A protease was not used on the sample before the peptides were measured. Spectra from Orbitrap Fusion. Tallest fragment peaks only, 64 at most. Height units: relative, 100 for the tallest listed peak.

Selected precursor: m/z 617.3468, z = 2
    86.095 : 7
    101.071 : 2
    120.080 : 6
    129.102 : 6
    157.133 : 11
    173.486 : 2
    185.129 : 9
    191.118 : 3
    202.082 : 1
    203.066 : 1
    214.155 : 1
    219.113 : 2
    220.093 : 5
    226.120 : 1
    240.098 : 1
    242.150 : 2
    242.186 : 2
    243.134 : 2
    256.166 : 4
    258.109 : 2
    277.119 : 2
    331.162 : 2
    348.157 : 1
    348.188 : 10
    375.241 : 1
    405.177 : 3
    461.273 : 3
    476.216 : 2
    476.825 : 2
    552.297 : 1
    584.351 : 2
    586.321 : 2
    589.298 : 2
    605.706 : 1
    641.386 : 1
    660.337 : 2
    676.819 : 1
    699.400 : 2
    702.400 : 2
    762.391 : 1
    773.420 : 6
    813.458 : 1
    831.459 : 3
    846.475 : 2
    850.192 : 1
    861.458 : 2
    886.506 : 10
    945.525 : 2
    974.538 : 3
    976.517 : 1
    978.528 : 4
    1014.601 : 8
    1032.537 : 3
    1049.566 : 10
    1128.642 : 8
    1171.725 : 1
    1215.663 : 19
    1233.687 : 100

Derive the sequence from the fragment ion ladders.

A neutral mass of 1232.679 Da follows from the precursor at m/z 617.3468 with charge 2+.

The y ladder begins at 19.018 (water plus a proton) and is read from the C-terminus:
y2 220.093: +201.075 = a gap that may be N + S (this step gives no order)
y3 348.188: +128.095 = K
y4 461.273: +113.085 = L/I
y ion 831.459: +370.186 = a stretch of undetermined residues
y ion 978.528: +147.069 = F
y ion 1049.566: +71.038 = A
From the last y ion up to MH+: 184.12 = a gap that may be A + L/I (this step gives no order)

From the N-terminus, the b series, with one proton (1.007) as its origin:
b2 185.129: +184.122 = a gap that may be A + L/I (this step gives no order)
b3 256.166: +71.037 = A
b ion 660.337: +404.171 = a stretch of undetermined residues
b ion 773.420: +113.083 = L/I
b ion 886.506: +113.086 = L/I
b ion 1014.601: +128.095 = K
b ion 1128.642: +114.041 = N
MH+ minus water minus the last b ion: 87.03 = S

Between the cleavages of b 660.337 and y 831.459, by the precursor mass: 257.10 = a gap that may be A + W, or E + Q (this step gives no order)

What the steps support is [184.122 Da]AF[257.10 Da]LLKNS; they leave the rest open. Any L could be I.

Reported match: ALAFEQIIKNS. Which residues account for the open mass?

184.122 = AL (calculated 184.121)
257.10 = EQ (calculated 257.101)
Whole peptide: calculated 1232.676 Da, measured 1232.679.

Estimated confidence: near certain
Annotated peaks: L/I immonium = 86.10 | Q immonium = 101.07 | F immonium = 120.08 | a2 = 157.13 | b2 = 185.13 | y2-H2O = 202.08 | y2-NH3 = 203.07 | y2 = 220.09 | b3 = 256.17 | y3-NH3 = 331.16 | internal AFE = 348.16 | y3 = 348.19 | internal FEQ = 405.18 | y4 = 461.27 | internal AFEQ = 476.22 | b6 = 660.34 | b7 = 773.42 | y7 = 831.46 | b8 = 886.51 | y8 = 978.53 | b9 = 1014.60 | y9-NH3 = 1032.54 | y9 = 1049.57 | b10 = 1128.64 | precursor = 1233.69